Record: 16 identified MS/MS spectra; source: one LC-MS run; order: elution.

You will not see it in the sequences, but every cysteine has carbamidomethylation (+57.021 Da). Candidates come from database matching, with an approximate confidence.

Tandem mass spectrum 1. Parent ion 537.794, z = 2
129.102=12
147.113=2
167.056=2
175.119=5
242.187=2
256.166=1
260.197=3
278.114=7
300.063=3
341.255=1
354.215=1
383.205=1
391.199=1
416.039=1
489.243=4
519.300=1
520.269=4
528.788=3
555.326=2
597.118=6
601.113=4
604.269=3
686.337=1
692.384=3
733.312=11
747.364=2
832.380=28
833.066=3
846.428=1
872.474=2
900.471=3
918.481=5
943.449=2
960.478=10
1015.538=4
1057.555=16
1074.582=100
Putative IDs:
1. RPEHPSPVR	good
PTMs: none
Observed mass: 1073.573 Da
Fragment ions: 175.119 -> y1 +R | 555.326 -> y5 | 692.384 -> y6 +H | 918.481 -> y8 +PE | 383.205 -> b3 +RPE | 520.269 -> b4 +H | 900.471 -> b8 | 354.215 -> y3-NH3 | 686.337 -> b6-H2O | 872.474 -> a8 | 528.788 -> prec-H2O(2+) | 1074.582 -> prec
Another precursor seems to contribute: IKVEDANER/2 at m/z 537.28, with 242.187 -> b2 | 341.255 -> b3 | 489.243 -> y4 | 604.269 -> y5 | 733.312 -> y6 | 832.380 -> y7 | 960.478 -> y8

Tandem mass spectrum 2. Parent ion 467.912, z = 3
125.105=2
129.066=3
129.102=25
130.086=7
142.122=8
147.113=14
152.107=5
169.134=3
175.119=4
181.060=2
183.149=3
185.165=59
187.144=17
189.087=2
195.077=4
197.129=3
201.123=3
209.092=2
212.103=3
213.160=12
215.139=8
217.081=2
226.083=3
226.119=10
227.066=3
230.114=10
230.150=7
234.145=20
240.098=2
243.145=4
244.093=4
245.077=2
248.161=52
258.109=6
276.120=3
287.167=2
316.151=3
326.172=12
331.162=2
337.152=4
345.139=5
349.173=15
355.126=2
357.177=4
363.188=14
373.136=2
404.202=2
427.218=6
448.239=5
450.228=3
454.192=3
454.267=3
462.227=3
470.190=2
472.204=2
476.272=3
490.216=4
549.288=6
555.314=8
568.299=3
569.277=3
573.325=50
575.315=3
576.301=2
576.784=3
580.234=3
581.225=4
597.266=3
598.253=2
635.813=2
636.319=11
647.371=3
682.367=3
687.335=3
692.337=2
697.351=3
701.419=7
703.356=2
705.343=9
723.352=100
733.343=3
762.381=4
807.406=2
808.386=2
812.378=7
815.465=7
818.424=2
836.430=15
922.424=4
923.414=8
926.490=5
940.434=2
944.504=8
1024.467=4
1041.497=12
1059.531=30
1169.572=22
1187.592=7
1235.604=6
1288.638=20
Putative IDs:
1. LTQDENKPIDTK	firm
PTMs: none
Observed mass: 1400.714 Da
Fragment ions: 147.113 -> y1 +K | 248.161 -> y2 +T | 363.188 -> y3 +D | 476.272 -> y4 +I | 573.325 -> y5 +P | 287.167 -> y5(2+) | 701.419 -> y6 +K | 815.465 -> y7 +N | 944.504 -> y8 +E | 1059.531 -> y9 +D | 1187.592 -> y10 +Q | 1288.638 -> y11 +T | 215.139 -> b2 +LT | 129.102 -> y1-H2O | 130.086 -> y1-NH3 | 230.150 -> y2-H2O | 555.314 -> y5-H2O | 926.490 -> y8-H2O | 1169.572 -> y10-H2O | 635.813 -> y11-H2O(2+) | 197.129 -> b2-H2O | 326.172 -> b3-NH3 | 812.378 -> b7-NH3 | 569.277 -> b10-NH3(2+) | 187.144 -> a2 | 345.139 -> int. TQD | 355.126 -> int. QDE-H2O | 373.136 -> int. QDE | 427.218 -> int. PIDT | 454.267 -> int. KPID

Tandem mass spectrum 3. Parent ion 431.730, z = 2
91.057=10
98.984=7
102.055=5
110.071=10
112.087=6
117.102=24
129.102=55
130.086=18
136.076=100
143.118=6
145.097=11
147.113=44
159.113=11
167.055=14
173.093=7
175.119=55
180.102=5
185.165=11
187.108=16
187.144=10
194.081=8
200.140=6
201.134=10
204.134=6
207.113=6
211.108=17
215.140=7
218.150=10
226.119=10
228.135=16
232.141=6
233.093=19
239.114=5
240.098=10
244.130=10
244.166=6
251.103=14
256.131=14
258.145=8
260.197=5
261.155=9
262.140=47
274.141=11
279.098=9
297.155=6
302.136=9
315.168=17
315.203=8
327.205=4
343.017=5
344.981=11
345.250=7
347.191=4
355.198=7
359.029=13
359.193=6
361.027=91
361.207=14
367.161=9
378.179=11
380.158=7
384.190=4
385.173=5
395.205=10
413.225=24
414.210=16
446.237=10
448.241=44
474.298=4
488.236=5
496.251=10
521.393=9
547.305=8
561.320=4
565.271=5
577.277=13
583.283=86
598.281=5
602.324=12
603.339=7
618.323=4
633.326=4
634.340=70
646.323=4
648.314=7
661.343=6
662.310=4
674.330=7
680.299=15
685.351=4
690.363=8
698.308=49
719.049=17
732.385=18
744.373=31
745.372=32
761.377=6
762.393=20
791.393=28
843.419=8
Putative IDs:
1. ATETLEAK	good
PTMs: none
Observed mass: 861.445 Da
Fragment ions: 147.113 -> y1 +K | 218.150 -> y2 +A | 347.191 -> y3 +E | 561.320 -> y5 +TL | 690.363 -> y6 +E | 173.093 -> b2 +AT | 302.136 -> b3 +E | 129.102 -> y1-H2O | 130.086 -> y1-NH3 | 200.140 -> y2-H2O | 385.173 -> b4-H2O | 145.097 -> a2 | 274.141 -> a3 | 102.055 -> immonium E
Another precursor seems to contribute: VQSVSVDK/2 at m/z 431.24, with 228.135 -> b2 | 262.140 -> y2 | 315.168 -> b3 | 361.207 -> y3 | 448.241 -> y4 | 547.305 -> y5 | 634.340 -> y6

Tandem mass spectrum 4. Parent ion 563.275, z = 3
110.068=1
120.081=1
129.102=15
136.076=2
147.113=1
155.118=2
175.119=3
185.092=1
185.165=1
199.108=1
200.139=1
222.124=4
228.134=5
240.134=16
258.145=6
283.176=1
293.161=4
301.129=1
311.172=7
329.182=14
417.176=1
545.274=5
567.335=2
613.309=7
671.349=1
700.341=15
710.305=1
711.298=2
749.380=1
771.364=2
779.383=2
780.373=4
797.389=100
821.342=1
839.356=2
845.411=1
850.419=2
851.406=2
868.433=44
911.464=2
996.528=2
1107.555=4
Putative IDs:
1. KPGDFPENDQIYHK	good
PTMs: none
Observed mass: 1686.803 Da
Fragment ions: 147.113 -> y1 +K | 780.373 -> y13(2+) | 283.176 -> b3 +KPG | 545.274 -> b5 +DF | 771.364 -> b7 +PE | 129.102 -> y1-H2O | 671.349 -> y5-NH3 | 110.068 -> immonium H | 120.081 -> immonium F | 136.076 -> immonium Y
Another precursor seems to contribute: EKAPSGSFFR/2 at m/z 563.29, with 175.119 -> y1 | 258.145 -> b2 | 329.182 -> b3 | 613.309 -> y5 | 700.341 -> y6 | 797.389 -> y7 | 868.433 -> y8 | 996.528 -> y9

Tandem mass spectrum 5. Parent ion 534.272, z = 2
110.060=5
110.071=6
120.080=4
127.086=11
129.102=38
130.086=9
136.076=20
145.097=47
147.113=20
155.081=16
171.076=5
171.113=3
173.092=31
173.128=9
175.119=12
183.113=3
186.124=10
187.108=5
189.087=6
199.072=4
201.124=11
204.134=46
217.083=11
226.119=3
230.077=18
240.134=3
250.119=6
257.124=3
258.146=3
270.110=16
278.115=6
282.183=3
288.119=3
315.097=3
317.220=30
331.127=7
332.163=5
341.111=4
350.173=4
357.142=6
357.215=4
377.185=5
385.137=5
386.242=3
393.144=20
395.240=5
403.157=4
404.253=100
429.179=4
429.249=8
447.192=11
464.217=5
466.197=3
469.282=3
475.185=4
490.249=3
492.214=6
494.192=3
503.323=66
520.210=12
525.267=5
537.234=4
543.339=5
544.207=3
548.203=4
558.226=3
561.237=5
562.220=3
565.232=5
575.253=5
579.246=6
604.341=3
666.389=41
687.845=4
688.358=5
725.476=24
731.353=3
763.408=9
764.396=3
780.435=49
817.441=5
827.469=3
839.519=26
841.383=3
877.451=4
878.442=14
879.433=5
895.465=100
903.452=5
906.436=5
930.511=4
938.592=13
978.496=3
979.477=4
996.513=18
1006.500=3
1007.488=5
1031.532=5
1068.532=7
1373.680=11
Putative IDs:
1. ATDNYVSLGK	firm
PTMs: none
Observed mass: 1066.529 Da
Fragment ions: 147.113 -> y1 +K | 204.134 -> y2 +G | 317.220 -> y3 +L | 404.253 -> y4 +S | 503.323 -> y5 +V | 666.389 -> y6 +Y | 780.435 -> y7 +N | 895.465 -> y8 +D | 996.513 -> y9 +T | 173.092 -> b2 +AT | 288.119 -> b3 +D | 565.232 -> b5 +NY | 129.102 -> y1-H2O | 130.086 -> y1-NH3 | 186.124 -> y2-H2O | 187.108 -> y2-NH3 | 386.242 -> y4-H2O | 763.408 -> y7-NH3 | 877.451 -> y8-H2O | 878.442 -> y8-NH3 | 978.496 -> y9-H2O | 979.477 -> y9-NH3 | 490.249 -> y9-NH3(2+) | 155.081 -> b2-H2O | 270.110 -> b3-H2O | 385.137 -> b4-NH3 | 548.203 -> b5-NH3 | 145.097 -> a2 | 537.234 -> a5 | 525.267 -> prec-H2O(2+) | 171.113 -> int. LG | 173.128 -> int. SL-CO | 183.113 -> int. SL-H2O | 189.087 -> int. TD-CO | 199.072 -> int. TD-H2O | 201.124 -> int. SL | 217.083 -> int. TD | 230.077 -> int. DN | 240.134 -> int. SLG-H2O | 250.119 -> int. NY-CO | 258.146 -> int. SLG | 278.115 -> int. NY | 331.127 -> int. TDN | 332.163 -> int. YVS-H2O | 350.173 -> int. YVS | 357.215 -> int. VSLG | 377.185 -> int. NYV | 393.144 -> int. DNY | 464.217 -> int. NYVS | 492.214 -> int. DNYV | 494.192 -> int. TDNY | 136.076 -> immonium Y

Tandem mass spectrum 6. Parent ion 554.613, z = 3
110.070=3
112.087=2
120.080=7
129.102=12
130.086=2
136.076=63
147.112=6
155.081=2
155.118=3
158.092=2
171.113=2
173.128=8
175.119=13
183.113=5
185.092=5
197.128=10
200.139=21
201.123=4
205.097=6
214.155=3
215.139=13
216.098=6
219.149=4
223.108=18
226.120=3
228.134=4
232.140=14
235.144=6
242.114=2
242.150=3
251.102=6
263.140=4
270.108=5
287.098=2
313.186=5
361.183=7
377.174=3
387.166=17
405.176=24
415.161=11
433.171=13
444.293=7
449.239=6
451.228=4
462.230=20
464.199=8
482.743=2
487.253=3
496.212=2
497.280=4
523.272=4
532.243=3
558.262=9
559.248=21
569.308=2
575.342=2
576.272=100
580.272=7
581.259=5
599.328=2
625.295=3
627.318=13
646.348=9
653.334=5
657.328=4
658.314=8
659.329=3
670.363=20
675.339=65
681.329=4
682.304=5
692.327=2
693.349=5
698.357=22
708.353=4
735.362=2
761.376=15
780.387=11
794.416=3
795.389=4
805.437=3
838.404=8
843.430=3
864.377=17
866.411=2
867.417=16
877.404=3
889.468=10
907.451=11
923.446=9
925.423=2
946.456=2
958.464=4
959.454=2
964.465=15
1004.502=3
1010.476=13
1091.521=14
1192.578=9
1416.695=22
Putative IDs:
1. RPSQTGAPSSIEFER	firm
PTMs: none
Observed mass: 1660.817 Da
Fragment ions: 175.119 -> y1 +R | 451.228 -> y3 +FE | 226.120 -> y3(2+) | 580.272 -> y4 +E | 693.349 -> y5 +I | 780.387 -> y6 +S | 867.417 -> y7 +S | 964.465 -> y8 +P | 482.743 -> y8(2+) | 627.318 -> b6 | 698.357 -> b7 +A | 158.092 -> y1-NH3 | 675.339 -> y5-H2O | 946.456 -> y8-H2O | 681.329 -> b7-NH3 | 735.362 -> b14-H2O(2+) | 599.328 -> a6 | 670.363 -> a7 | 112.087 -> immonium R-NH3 | 120.080 -> immonium F

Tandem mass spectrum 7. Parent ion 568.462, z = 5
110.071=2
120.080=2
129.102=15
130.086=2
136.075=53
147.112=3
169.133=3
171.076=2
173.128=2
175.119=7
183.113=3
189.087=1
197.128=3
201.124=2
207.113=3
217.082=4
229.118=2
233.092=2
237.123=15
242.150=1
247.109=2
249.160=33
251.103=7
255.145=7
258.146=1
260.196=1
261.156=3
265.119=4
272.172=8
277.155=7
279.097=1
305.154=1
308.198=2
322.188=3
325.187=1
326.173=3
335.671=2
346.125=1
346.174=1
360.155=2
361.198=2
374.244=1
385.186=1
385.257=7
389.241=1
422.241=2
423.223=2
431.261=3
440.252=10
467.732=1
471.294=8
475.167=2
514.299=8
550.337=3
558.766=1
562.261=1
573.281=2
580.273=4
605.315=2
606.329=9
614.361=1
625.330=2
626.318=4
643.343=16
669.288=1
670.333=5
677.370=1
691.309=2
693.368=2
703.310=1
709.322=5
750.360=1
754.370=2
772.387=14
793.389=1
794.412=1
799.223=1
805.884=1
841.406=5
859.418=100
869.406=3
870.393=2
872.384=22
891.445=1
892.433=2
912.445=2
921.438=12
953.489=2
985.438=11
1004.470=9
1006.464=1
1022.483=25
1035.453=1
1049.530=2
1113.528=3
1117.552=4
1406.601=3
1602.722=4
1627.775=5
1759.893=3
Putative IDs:
1. NDEYDYSKPVEGQTVKPM[Oxidation]DQHWR	good
PTMs: oxidation on M18
Observed mass: 2837.274 Da
Fragment ions: 175.119 -> y1 +R | 361.198 -> y2 +W | 626.318 -> y4 +QH | 985.438 -> y7 +PM[Oxidation]D | 1113.528 -> y8 +K | 1627.775 -> y13 | 912.445 -> y15(2+) +PV | 870.393 -> y21(3+) | 305.154 -> y4-NH3(2+) | 921.438 -> y7-CH4SO | 1049.530 -> y8-CH4SO | 805.884 -> y13-NH3(2+) | 1759.893 -> y15-CH4SO | 110.071 -> immonium H | 136.075 -> immonium Y
Another precursor seems to contribute: LYSEEELPR/2 at m/z 568.28, with 272.172 -> y2 | 277.155 -> b2 | 385.257 -> y3 | 514.299 -> y4 | 643.343 -> y5 | 772.387 -> y6 | 859.418 -> y7 | 1022.483 -> y8

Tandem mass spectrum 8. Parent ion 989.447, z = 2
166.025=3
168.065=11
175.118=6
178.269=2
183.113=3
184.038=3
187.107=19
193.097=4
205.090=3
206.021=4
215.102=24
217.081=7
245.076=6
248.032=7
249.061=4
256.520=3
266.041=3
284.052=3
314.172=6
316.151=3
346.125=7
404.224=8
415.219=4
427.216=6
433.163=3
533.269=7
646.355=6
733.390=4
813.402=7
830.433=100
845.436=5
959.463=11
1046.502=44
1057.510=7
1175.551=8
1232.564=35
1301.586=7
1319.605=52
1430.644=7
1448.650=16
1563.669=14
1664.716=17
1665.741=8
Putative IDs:
1. DVVTDESGESEPSLEQTR	firm
PTMs: none
Observed mass: 1976.879 Da
Fragment ions: 175.118 -> y1 +R | 404.224 -> y3 +QT | 533.269 -> y4 +E | 646.355 -> y5 +L | 733.390 -> y6 +S | 830.433 -> y7 +P | 959.463 -> y8 +E | 1046.502 -> y9 +S | 1175.551 -> y10 +E | 1232.564 -> y11 +G | 1319.605 -> y12 +S | 1448.650 -> y13 +E | 1563.669 -> y14 +D | 1664.716 -> y15 +T | 215.102 -> b2 +DV | 314.172 -> b3 +V | 415.219 -> b4 +T | 813.402 -> y7-NH3 | 1301.586 -> y12-H2O | 1430.644 -> y13-H2O | 187.107 -> a2 | 217.081 -> int. TD | 245.076 -> int. DE | 316.151 -> int. VTD | 346.125 -> int. TDE | 427.216 -> int. EPSL

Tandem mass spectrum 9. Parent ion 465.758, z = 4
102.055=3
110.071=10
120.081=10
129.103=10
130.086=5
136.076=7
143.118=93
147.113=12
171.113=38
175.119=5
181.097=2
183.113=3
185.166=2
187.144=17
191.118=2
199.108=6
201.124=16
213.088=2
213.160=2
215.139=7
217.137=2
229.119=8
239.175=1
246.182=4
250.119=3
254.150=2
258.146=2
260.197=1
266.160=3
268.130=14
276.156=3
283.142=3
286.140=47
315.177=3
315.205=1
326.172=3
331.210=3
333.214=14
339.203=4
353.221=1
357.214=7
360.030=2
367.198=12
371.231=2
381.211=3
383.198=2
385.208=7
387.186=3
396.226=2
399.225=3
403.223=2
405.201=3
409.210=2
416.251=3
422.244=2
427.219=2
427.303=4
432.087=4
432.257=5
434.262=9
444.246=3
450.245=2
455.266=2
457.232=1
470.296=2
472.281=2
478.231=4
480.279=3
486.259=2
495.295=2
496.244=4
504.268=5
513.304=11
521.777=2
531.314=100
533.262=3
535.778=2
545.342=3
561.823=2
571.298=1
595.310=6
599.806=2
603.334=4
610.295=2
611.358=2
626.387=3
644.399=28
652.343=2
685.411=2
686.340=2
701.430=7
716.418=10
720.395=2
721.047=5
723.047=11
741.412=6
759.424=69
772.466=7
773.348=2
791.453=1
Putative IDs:
1. EGITTHVGVGHAGVITGVR	good
PTMs: none
Observed mass: 1859.003 Da
Fragment ions: 175.119 -> y1 +R | 331.210 -> y3 +GV | 432.257 -> y4 +T | 545.342 -> y5 +I | 701.430 -> y7 +GV | 772.466 -> y8 +A | 455.266 -> y9(2+) +H | 561.823 -> y12(2+) +GVG | 611.358 -> y13(2+) +V | 383.198 -> b4-H2O | 535.778 -> b11-H2O(2+) | 571.298 -> b12-H2O(2+) | 599.806 -> b13-H2O(2+) | 102.055 -> a1 | 110.071 -> immonium H
Another precursor seems to contribute: GLDLPTSVK/2 at m/z 465.27, with 147.113 -> y1 | 171.113 -> b2 | 246.182 -> y2 | 286.140 -> b3 | 333.214 -> y3 | 399.225 -> b4 | 434.262 -> y4 | 531.314 -> y5 | 644.399 -> y6 | 759.424 -> y7

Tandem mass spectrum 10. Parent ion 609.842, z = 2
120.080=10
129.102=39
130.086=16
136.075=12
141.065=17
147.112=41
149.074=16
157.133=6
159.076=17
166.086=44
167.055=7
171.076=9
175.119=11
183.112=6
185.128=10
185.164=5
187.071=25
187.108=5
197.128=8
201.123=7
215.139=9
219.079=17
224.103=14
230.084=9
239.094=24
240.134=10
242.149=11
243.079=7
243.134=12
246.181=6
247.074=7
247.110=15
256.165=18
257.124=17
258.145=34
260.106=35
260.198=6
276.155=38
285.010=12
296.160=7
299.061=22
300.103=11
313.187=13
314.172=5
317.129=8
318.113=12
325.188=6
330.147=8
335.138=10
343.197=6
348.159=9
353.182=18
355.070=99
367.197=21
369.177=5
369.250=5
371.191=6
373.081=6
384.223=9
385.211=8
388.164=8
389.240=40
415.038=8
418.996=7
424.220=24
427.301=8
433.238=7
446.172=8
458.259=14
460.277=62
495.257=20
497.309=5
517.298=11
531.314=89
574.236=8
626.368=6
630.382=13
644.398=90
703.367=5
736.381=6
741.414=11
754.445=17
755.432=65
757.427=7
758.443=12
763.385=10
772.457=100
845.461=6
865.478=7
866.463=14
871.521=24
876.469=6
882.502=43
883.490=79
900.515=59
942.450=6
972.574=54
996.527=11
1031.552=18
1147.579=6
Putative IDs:
1. VM[Oxidation]TLQIEQLK	good
PTMs: oxidation on M2
Observed mass: 1217.669 Da
Fragment ions: 147.112 -> y1 +K | 260.198 -> y2 +L | 517.298 -> y4 +EQ | 630.382 -> y5 +I | 758.443 -> y6 +Q | 871.521 -> y7 +L | 972.574 -> y8 +T | 247.110 -> b2 +VM[Oxidation] | 348.159 -> b3 +T | 129.102 -> y1-H2O | 130.086 -> y1-NH3 | 741.414 -> y6-NH3 | 183.112 -> b2-CH4SO | 330.147 -> b3-H2O | 942.450 -> b8-NH3

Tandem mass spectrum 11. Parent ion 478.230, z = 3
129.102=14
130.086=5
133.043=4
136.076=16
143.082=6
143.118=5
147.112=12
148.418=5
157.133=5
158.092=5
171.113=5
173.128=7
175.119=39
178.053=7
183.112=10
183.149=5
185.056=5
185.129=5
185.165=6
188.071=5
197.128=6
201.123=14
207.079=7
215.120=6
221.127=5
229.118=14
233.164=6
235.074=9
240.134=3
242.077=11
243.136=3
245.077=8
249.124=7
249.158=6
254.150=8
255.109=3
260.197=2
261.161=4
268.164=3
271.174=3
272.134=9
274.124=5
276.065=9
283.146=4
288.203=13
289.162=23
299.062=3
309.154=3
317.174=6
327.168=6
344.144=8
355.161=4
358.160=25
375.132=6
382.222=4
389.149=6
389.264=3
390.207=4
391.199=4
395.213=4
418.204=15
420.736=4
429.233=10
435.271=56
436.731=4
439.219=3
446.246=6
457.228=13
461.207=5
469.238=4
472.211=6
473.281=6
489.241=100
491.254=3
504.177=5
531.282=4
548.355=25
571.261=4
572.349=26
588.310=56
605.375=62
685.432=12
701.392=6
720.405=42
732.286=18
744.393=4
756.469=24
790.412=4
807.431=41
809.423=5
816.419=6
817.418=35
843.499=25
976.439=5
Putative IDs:
1. IDEVCDLVAENR	firm
PTMs: only the fixed ones
Observed mass: 1431.668 Da
Fragment ions: 175.119 -> y1 +R | 289.162 -> y2 +N | 418.204 -> y3 +E | 489.241 -> y4 +A | 588.310 -> y5 +V | 701.392 -> y6 +L | 816.419 -> y7 +D | 229.118 -> b2 +ID | 358.160 -> b3 +E | 457.228 -> b4 +V | 732.286 -> b6 +CD | 158.092 -> y1-NH3 | 272.134 -> y2-NH3 | 472.211 -> y4-NH3 | 439.219 -> b4-H2O | 201.123 -> a2 | 429.233 -> a4 | 344.144 -> int. DEV | 375.132 -> int. VCD | 389.149 -> int. EVC | 504.177 -> int. DEVC | 133.043 -> immonium C(cam)

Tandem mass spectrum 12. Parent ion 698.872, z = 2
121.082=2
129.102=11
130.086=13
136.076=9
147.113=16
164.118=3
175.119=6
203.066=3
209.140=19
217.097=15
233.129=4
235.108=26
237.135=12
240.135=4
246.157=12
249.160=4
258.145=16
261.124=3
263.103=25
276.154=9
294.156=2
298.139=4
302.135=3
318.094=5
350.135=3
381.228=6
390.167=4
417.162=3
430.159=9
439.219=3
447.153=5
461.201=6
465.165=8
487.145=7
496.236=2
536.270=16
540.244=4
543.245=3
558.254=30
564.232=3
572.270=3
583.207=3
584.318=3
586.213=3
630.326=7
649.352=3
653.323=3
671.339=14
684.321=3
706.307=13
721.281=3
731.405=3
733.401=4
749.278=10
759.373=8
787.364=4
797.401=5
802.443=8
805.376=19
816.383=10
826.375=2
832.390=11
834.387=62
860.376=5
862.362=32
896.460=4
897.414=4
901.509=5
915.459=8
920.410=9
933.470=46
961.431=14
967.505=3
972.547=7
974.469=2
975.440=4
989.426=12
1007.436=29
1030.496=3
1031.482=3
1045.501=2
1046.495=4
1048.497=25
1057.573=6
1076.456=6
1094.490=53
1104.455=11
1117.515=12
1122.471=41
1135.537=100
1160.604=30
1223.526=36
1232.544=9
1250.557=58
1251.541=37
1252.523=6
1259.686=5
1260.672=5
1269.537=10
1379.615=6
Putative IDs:
1. HVGMAVAGLISDAR	good
PTMs: none
Observed mass: 1395.729 Da
Fragment ions: 175.119 -> y1 +R | 246.157 -> y2 +A | 731.405 -> y7 | 802.443 -> y8 +A | 901.509 -> y9 +V | 972.547 -> y10 +A | 1160.604 -> y12 +GM | 1259.686 -> y13 +V | 237.135 -> b2 +HV | 294.156 -> b3 +G | 496.236 -> b5 +MA | 209.140 -> a2

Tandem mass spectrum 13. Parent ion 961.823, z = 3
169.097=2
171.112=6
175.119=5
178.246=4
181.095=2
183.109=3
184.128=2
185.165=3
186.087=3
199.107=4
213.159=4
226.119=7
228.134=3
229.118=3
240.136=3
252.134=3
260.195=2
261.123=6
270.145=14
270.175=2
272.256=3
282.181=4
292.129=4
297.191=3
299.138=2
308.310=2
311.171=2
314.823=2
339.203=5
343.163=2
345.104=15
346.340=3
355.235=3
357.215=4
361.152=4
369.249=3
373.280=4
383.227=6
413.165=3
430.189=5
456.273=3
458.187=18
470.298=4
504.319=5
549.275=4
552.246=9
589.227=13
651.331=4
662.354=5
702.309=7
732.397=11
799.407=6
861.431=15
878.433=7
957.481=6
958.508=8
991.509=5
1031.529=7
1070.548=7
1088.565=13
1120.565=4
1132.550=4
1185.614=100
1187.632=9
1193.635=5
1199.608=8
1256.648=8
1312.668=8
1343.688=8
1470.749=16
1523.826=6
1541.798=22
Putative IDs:
1. LVGSIVEPYYQYQSAPGAVETNSAALR	good
PTMs: none
Observed mass: 2882.447 Da
Fragment ions: 175.119 -> y1 +R | 732.397 -> y7 | 861.431 -> y8 +E | 1031.529 -> y10 +AV | 1088.565 -> y11 +G | 1185.614 -> y12 +P | 1256.648 -> y13 +A | 1343.688 -> y14 +S | 213.159 -> b2 +LV | 357.215 -> b4 +GS | 470.298 -> b5 +I | 958.508 -> b9 | 1070.548 -> y11-H2O | 339.203 -> b4-H2O | 185.165 -> a2 | 226.119 -> int. APG | 228.134 -> int. GAV | 552.246 -> int. PYYQ

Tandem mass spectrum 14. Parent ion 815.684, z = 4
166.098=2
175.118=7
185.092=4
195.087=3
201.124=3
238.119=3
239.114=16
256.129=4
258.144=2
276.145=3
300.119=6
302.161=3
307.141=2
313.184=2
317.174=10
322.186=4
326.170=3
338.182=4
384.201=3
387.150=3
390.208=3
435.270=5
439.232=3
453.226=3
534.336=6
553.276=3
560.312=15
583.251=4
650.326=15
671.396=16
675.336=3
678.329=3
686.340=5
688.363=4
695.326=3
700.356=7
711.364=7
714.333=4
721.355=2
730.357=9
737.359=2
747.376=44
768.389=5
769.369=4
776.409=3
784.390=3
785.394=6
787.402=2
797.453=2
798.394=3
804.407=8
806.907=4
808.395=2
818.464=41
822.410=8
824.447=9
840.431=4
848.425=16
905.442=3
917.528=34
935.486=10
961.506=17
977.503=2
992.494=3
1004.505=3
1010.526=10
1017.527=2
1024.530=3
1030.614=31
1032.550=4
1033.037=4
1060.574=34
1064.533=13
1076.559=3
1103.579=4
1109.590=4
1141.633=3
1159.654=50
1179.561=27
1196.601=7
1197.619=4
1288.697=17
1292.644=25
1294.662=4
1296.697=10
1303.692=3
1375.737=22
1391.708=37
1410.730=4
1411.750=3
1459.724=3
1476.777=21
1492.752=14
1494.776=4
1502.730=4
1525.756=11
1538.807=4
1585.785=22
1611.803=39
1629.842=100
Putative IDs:
1. LKGPGEEIWVSPSDILQNHVVLTPPYTNR	firm
PTMs: none
Observed mass: 3258.707 Da
Fragment ions: 175.118 -> y1 +R | 390.208 -> y3 +TN | 553.276 -> y4 +Y | 650.326 -> y5 +P | 747.376 -> y6 +P | 848.425 -> y7 +T | 961.506 -> y8 +L | 1060.574 -> y9 +V | 1159.654 -> y10 +V | 1296.697 -> y11 +H | 1410.730 -> y12 +N | 1538.807 -> y13 +Q | 1032.550 -> y18(2+) | 711.364 -> b7 | 824.447 -> b8 +I | 1010.526 -> b9 +W | 1109.590 -> b10 +V | 730.357 -> y6-NH3 | 1141.633 -> y10-H2O | 435.270 -> b5-H2O | 300.119 -> int. PSD | 387.150 -> int. SPSD
Another precursor seems to contribute: GPTSEELVFHVLFR/2 at m/z 815.93, with 256.129 -> b3 | 322.186 -> y2 | 534.336 -> y4 | 671.396 -> y5 | 714.333 -> b7 | 818.464 -> y6 | 917.528 -> y7 | 1030.614 -> y8 | 1288.697 -> y10 | 1375.737 -> y11 | 1476.777 -> y12

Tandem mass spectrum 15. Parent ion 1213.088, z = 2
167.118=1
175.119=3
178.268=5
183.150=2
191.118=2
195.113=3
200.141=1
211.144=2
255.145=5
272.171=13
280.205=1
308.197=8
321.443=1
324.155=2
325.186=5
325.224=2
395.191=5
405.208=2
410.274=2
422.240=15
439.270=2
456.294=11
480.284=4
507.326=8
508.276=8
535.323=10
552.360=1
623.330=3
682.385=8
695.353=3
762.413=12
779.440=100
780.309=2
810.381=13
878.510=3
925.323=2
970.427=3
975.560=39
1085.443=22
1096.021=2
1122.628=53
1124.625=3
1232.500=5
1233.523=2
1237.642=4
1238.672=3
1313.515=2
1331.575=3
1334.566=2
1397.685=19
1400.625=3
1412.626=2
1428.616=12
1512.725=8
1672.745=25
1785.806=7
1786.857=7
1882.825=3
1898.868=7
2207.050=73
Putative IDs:
1. FAPPLNLCDCDFPVPPEAIPR	firm
PTMs: only the fixed ones
Observed mass: 2424.161 Da
Fragment ions: 175.119 -> y1 +R | 272.171 -> y2 +P | 456.294 -> y4 +AI | 682.385 -> y6 +PE | 779.440 -> y7 +P | 878.510 -> y8 +V | 975.560 -> y9 +P | 1122.628 -> y10 +F | 1237.642 -> y11 +D | 1397.685 -> y12 +C | 1512.725 -> y13 +D | 1672.745 -> y14 +C | 1785.806 -> y15 +L | 2207.050 -> y19 | 255.145 -> y2-NH3 | 439.270 -> y4-NH3 | 762.413 -> y7-NH3 | 1882.825 -> y16-NH3 | 191.118 -> a2 | 167.118 -> int. PP-CO | 183.150 -> int. PL-CO | 195.113 -> int. PP | 211.144 -> int. PL | 308.197 -> int. PPL | 324.155 -> int. PPE | 325.186 -> int. PLN | 395.191 -> int. PPEA | 422.240 -> int. PPLN | 508.276 -> int. PPEAI | 535.323 -> int. PPLNL | 695.353 -> int. PPLNLC

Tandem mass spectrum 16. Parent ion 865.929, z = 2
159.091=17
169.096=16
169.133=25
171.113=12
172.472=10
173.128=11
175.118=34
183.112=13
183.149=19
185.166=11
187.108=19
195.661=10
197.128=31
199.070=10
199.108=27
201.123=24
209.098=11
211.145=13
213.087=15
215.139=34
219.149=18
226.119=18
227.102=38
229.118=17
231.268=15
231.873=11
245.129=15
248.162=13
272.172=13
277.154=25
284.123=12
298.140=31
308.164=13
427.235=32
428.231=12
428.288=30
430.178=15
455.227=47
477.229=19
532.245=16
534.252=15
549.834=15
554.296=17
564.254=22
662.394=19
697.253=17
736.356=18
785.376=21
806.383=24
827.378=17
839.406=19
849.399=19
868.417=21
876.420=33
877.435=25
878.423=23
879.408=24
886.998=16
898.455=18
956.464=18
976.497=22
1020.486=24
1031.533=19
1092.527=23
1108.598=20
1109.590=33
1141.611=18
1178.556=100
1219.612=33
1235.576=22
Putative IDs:
1. [Gln->pyro-Glu]-QPVFVSDVAAGISAACR	good
PTMs: cyclisation to pyroglutamate on the N-terminus
Observed mass: 1729.843 Da
Fragment ions: 175.118 -> y1 +R | 564.254 -> y5 | 455.227 -> b4 | 554.296 -> b5 +V | 427.235 -> a4

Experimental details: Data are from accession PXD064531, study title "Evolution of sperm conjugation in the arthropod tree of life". The sample: organism: Cuerna striata; material: spermatostyles (pooled from several males); extract: SDS-PAGE gel slice, in-gel tryptic digest; fraction: gel slice 2. enzyme=trypsin. Spectra were acquired on Orbitrap Fusion Lumos.